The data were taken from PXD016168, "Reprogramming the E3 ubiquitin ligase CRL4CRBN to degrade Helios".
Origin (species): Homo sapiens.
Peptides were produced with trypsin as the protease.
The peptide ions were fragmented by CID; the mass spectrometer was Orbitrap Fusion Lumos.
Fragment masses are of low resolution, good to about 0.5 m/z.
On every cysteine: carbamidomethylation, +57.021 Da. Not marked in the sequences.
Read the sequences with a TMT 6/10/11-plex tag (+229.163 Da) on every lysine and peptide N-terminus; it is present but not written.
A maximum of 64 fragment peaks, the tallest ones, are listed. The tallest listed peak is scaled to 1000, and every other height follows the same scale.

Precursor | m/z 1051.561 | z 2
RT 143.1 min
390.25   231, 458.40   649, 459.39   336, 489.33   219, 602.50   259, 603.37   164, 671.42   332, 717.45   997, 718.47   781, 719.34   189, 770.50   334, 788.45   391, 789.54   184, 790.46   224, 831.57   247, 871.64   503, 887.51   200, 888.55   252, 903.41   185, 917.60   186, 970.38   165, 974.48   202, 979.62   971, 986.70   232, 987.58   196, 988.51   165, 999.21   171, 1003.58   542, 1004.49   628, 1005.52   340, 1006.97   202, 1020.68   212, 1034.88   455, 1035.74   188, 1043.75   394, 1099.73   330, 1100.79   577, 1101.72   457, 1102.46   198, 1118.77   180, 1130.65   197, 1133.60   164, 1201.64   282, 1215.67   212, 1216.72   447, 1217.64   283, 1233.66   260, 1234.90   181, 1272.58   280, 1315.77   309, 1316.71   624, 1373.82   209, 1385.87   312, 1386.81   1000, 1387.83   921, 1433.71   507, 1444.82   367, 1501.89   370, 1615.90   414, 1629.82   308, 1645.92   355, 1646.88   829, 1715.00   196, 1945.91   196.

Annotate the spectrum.
458.40 = y4, 788.45 = y8, 887.51 = y9 +V, 986.70 = y10 +V, 1099.73 = y11 +I, 1385.87 = y14 +NGD, 390.25 = b1 +C, 489.33 = b2 +V, 602.50 = b3 +L, 717.45 = b4 +D, 831.57 = b5 +N, 888.55 = b6 +G, 1003.58 = b7 +D, 1215.67 = b9 +IV, 789.54 = y8+i

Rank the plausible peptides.
CVLDNGDIVVGASDGIIR, high, 99%

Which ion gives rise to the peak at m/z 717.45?
m/z 717.45 = b4; the first 4 residues (CVLD), charge 1+.

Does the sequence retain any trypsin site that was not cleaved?
Missed sites: 0.

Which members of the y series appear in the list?
y4, y8, y9, y10, y11 and y14.